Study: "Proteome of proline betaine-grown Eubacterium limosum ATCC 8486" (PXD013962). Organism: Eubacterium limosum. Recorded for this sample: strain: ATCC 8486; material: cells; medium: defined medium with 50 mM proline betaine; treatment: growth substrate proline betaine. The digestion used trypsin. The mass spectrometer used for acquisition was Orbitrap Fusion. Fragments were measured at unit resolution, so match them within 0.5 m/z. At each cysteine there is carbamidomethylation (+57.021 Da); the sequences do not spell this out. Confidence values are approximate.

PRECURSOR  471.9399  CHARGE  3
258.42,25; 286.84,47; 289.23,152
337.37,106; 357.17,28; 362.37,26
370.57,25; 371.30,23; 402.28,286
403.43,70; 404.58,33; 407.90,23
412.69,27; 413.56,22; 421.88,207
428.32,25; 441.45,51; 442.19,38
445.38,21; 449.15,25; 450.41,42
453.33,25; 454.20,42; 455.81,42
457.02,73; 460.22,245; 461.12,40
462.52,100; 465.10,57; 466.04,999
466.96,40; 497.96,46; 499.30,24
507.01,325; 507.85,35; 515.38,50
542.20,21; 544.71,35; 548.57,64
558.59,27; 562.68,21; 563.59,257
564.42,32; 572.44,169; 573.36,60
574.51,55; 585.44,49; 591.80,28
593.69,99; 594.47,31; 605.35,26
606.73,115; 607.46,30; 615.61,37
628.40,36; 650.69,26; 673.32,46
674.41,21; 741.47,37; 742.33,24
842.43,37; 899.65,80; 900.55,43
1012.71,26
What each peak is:
- y2, 289.23
- y3, 402.28
- y4, 515.38
- y5, 572.44
- y6^2+, 337.37
- b6, 628.40
- b7, 741.47
- b7^2+, 371.30
- b8, 842.43
- b8^2+, 421.88
- b9, 899.65
- b10, 1012.71
- b10^2+, 507.01
- b11^2+, 563.59
- y11-H2O^2+ or y11-NH3^2+, 606.73
- precursor-H2O^3+, 466.04
- y3 isotope, 403.43
- y5 isotope, 573.36
- b9 isotope, 900.55
Ranked matches:
* LAQLDSLTGLLNR	high
Molecular formula: C61H108N18O20
Bonds covered: 6 of 12
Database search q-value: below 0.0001
Precursor neutral mass: 1412.798 Da
Order not fixed by the main ion series: L1-S6, N12-R13